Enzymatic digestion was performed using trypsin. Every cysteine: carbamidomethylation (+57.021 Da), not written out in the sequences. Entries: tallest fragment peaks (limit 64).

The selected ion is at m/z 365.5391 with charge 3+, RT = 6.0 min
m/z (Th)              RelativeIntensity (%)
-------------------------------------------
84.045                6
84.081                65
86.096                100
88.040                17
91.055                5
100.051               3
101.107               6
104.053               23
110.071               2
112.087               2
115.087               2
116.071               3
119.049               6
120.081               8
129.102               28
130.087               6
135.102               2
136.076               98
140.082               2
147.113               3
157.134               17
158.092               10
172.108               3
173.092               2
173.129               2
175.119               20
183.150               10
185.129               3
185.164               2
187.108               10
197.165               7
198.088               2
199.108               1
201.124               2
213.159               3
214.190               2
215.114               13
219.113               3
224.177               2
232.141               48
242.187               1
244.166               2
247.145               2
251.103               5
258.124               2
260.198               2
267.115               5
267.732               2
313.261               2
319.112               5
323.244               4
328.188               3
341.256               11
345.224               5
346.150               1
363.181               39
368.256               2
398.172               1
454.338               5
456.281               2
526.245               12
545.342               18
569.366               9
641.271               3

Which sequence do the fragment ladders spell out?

Converting the precursor at m/z 365.5391 (3+) to neutral mass gives 1093.595 Da.

y series (read from the C-terminus; start 19.018, water plus a proton):
y1 175.119: +156.101 = R
y2 232.141: +57.022 = G
y3 363.181: +131.040 = M
y4 526.245: +163.064 = Y
y5 641.271: +115.026 = D
From the final y ion to the full peptide (MH+): 453.33 = a gap of unknown composition

Reading the b ions from the N-terminus, with a proton (1.007) as the start:
b2 242.187: +241.180 = a gap consistent with K + L/I
b3 341.256: +99.069 = V
b4 454.338: +113.082 = L/I
b5 569.366: +115.028 = D

Sequence with mass gaps: (241.180 Da)VLDYMGR. L is written for L/I.

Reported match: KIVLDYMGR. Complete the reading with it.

241.180: KI, 241.179 by calculation
The peptide's calculated mass is 1093.595 Da.

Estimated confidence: confident
Peak identities: 86.096 (Imm-L/I), 136.076 (Imm-Y), 84.081 (Imm-K-NH3), 232.141 (y2), 363.181 (y3), 104.053 (Imm-M), 175.119 (y1), 88.040 (Imm-D), 215.114 (y2-NH3), 526.245 (y4), 341.256 (b3), 158.092 (y1-NH3), 569.366 (b5), 101.107 (a1), 454.338 (b4), 323.244 (b3-H2O), 641.271 (y5), 328.188 (VLD internal), 213.159 (IV internal), 112.087 (Imm-R-NH3), 313.261 (a3), 185.164 (IV-CO internal), 214.190 (a2), 224.177 (b2-H2O), 242.187 (b2)